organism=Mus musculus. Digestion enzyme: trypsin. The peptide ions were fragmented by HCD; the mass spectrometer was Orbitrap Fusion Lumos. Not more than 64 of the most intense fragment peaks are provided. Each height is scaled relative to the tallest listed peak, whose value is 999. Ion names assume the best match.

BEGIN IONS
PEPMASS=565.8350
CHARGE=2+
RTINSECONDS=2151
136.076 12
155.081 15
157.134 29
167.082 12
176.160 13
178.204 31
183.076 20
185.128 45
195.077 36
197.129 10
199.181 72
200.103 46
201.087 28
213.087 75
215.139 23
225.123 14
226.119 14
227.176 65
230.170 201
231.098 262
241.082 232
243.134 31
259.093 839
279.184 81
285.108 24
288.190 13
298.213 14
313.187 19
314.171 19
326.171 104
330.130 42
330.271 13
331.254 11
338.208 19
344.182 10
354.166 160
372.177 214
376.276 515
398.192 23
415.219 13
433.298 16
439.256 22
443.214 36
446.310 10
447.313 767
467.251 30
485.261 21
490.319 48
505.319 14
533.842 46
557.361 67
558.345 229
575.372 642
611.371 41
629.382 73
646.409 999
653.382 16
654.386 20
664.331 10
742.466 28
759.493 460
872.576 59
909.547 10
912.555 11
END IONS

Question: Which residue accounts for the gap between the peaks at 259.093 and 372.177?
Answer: A difference of 113.084 is observed; it matches leucine or isoleucine (L/I), residue mass 113.084.

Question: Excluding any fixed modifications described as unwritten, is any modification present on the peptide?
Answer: Yes, the peptide has a TMT 6/10/11-plex tag on K8.

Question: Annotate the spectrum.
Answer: y(1) +K[TMT6plex] (376.276), y(2) +A (447.313), y(3) +Q (575.372), y(4) +A (646.409), y(5) +L (759.493), y(6) +I (872.576), b(2) +EE (259.093), b(3) +I (372.177), b(4) +L (485.261), y(3)-H2O (557.361), y(3)-NH3 (558.345), y(4)-NH3 (629.382), y(5)-NH3 (742.466), b(2)-H2O (241.082), b(3)-H2O (354.166), b(4)-H2O (467.251), a(2) (231.098), a(3) (344.182), int(LA-CO) (157.134), int(LA) (185.128), int(IL-CO) (199.181), int(AQ) (200.103), int(EI-CO) (215.139), int(EI-H2O) (225.123), int(IL) (227.176), int(EI) (243.134), int(ILA) (298.213), int(LAQ) (313.187), intact tag (230.170)

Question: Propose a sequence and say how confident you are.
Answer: EEILAQAK[TMT6plex] (high)

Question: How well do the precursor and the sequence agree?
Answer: m/z (calc) = 565.8346; error = +0.8 ppm.

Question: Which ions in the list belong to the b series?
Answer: b2, b3 and b4.